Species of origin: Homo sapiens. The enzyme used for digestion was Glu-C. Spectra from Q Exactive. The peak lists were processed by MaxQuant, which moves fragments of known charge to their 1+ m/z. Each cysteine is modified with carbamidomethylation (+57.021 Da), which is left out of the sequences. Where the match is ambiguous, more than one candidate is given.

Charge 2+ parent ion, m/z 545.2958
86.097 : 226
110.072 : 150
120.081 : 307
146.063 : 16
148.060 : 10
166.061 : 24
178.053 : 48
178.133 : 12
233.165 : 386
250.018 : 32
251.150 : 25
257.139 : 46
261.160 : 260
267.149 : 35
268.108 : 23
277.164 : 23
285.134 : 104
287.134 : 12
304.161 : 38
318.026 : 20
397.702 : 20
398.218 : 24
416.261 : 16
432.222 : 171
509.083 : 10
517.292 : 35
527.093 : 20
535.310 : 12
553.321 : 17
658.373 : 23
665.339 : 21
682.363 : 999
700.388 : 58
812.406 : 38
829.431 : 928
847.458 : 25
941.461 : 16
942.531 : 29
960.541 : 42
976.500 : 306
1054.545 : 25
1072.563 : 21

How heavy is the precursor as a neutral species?
From (m/z − 1.00728) × 2 we get 1088.577 Da.

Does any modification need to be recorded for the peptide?
Modifications to report: none.

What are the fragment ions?
y1 = 148.060, y2 = 304.161, y3 = 432.222, y5 = 682.363, y6 = 829.431, y7 = 976.500, b2 = 261.160, b5 = 658.373, b7 = 942.531, y2-NH3 = 287.134, y5-NH3 = 665.339, y6-NH3 = 812.406, a2 = 233.165, int(HL) = 251.150, int(FH-CO) = 257.139, int(FH) = 285.134, int(FHL) = 398.218, int(HLQR) = 535.310, imm L/I = 86.097, imm H = 110.072, imm F = 120.081

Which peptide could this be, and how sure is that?
LFFHLQRE
Estimated confidence: confident, 99%

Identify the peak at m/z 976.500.
At m/z 976.500: y7, corresponding to the last 7 residues (FFHLQRE), charge 1+.

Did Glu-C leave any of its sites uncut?
No.

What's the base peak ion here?
At m/z 682.363: y5, corresponding to the last 5 residues (HLQRE), charge 1+.

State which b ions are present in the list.
b2, b5 and b7.